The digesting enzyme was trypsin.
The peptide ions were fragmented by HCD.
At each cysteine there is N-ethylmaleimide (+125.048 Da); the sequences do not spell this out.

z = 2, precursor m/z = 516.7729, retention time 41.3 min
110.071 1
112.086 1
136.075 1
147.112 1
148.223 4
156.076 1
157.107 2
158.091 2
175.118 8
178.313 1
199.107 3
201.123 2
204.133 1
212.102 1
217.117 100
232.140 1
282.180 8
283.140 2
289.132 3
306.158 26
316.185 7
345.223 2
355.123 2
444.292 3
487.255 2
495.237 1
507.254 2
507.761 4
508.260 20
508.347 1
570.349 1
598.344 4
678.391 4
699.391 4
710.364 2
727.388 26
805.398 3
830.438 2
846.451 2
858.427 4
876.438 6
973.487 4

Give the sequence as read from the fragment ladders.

Given a precursor m/z of 516.7729 and a charge of 2+, the neutral mass equals 1031.531 Da.

y series, C-terminal residue first, counted from water plus a proton (19.018):
y1 175.118: +156.100 = R
y2 306.158: +131.040 = M
y(n) 805.398: +499.240 = residues left unassigned
y(n) 876.438: +71.040 = A
From the end of the y ladder to the whole peptide (MH+): 156.10 = R

Starting from a proton (1.007), the b series reads from the N-terminus:
b(n) 598.344: +597.337 = residues left unassigned
b(n) 727.388: +129.044 = E
b(n) 858.427: +131.039 = M
Difference between MH+ less water and the last b ion: 156.10 = R

Between the cleavages of b 598.344 and y 805.398, by the precursor mass: 370.20 = residues left unassigned

That gives RA[370.20]EMR; these steps do not settle the rest.

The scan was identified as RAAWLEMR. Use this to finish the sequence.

AWL accounts for the 370.20 gap (calc. 370.200).
Whole peptide: calculated 1031.533 Da, measured 1031.531.

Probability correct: 0.98
Fragment assignments:
- 175.118: y1 +R
- 306.158: y2 +M
- 805.398: y6
- 876.438: y7 +A
- 598.344: b5
- 727.388: b6 +E
- 858.427: b7 +M
- 157.107: y1-H2O
- 158.091: y1-NH3
- 289.132: y2-NH3
- 710.364: b6-NH3
- 570.349: a5
- 699.391: a6
- 830.438: a7
- 508.260: p-NH3 2+
- 112.086: immonium R-NH3